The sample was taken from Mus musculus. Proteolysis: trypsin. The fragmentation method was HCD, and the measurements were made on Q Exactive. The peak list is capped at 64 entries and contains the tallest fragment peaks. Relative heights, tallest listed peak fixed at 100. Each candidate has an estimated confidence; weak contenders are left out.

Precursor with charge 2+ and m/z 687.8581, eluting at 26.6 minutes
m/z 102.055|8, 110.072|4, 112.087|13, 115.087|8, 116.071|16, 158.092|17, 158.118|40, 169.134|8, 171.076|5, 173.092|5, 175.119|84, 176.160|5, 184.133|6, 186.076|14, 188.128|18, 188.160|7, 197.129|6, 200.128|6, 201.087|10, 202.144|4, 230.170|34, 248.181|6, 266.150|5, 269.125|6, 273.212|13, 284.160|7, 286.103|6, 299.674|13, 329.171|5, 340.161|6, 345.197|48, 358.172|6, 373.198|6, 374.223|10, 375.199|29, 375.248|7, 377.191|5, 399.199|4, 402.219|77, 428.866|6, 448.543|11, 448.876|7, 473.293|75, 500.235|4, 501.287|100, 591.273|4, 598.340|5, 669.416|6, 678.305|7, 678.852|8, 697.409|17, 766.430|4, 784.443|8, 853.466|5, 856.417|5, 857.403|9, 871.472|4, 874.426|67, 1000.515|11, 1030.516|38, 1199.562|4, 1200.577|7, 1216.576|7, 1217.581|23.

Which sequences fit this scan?
(tmt)-DGVPVSSEAER
Assignment confidence: almost certain, 99%

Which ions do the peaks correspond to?
102.055 = imm(E); 112.087 = imm(R-NH3); 158.092 = y1-NH3; 169.134 = internal VP-CO; 173.092 = internal EA-CO; 175.119 = y1; 197.129 = internal VP; 201.087 = internal EA; 230.170 = tag ion; 266.150 = internal PVS-H2O; 284.160 = internal PVS; 345.197 = b1; 358.172 = y3-NH3; 374.223 = a2; 375.199 = y3; 402.219 = b2; 473.293 = a3; 500.235 = internal PVSSE; 501.287 = b3; 591.273 = y5; 598.340 = b4; 669.416 = a5; 678.305 = y6; 678.852 = precursor-H2O^2; 697.409 = b5; 766.430 = b6-H2O; 784.443 = b6; 853.466 = b7-H2O; 856.417 = y8-H2O; 857.403 = y8-NH3; 871.472 = b7; 874.426 = y8; 1000.515 = b8; 1030.516 = y10

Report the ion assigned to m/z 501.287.
Peak at m/z 501.287, assigned b3: the first 3 residues (DGV), charge 1+.

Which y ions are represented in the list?
y1, y3, y5, y6, y8 and y10.